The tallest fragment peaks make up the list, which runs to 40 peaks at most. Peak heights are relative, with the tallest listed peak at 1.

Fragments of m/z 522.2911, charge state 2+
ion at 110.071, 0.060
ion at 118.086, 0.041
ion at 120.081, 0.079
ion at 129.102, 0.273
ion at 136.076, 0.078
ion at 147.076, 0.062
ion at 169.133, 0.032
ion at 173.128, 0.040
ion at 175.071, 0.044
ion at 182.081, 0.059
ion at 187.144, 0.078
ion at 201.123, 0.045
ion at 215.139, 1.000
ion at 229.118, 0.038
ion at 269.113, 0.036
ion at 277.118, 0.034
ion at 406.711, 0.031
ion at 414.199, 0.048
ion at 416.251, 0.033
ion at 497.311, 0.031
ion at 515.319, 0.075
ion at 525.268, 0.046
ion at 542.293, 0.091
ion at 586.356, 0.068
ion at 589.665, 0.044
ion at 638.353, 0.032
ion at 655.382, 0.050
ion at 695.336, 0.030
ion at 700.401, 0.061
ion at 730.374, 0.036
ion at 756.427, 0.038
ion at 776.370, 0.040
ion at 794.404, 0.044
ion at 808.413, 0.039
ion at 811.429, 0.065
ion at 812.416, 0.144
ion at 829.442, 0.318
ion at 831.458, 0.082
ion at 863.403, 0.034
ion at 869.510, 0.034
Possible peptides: {"SSLKVANEPV": 0.99}
Elemental formula: C45H78N12O16; Mass error: +1.7 ppm; Intensity explained: 62%; Bonds covered: 8 of 9; Source protein: Delta-1-pyrroline-5-carboxylate dehydrogenase, mitochondrial (ALDH4A1, P30038); Protein's organism: Homo sapiens
Fragment ions: {"215.139": "y2", "829.442": "b8", "812.416": "b8-NH3", "515.319": "b5", "586.356": "b6", "811.429": "b8-H2O", "147.076": "a2", "700.401": "b7", "414.199": "internal VANE", "201.123": "internal SL", "175.071": "b2", "118.086": "y1", "173.128": "internal SL-CO", "756.427": "y7", "869.510": "y8", "416.251": "b4", "497.311": "b5-H2O", "406.711": "b8-NH3++"}

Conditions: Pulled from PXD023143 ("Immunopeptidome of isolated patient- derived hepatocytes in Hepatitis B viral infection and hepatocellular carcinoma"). The material is from Homo sapiens. Sample details: extract: HLA-I bound peptides (immunoprecipitation). Keep in mind that nobody digested this sample with a protease before measuring it. Spectra were recorded on Orbitrap Fusion Lumos using HCD fragmentation.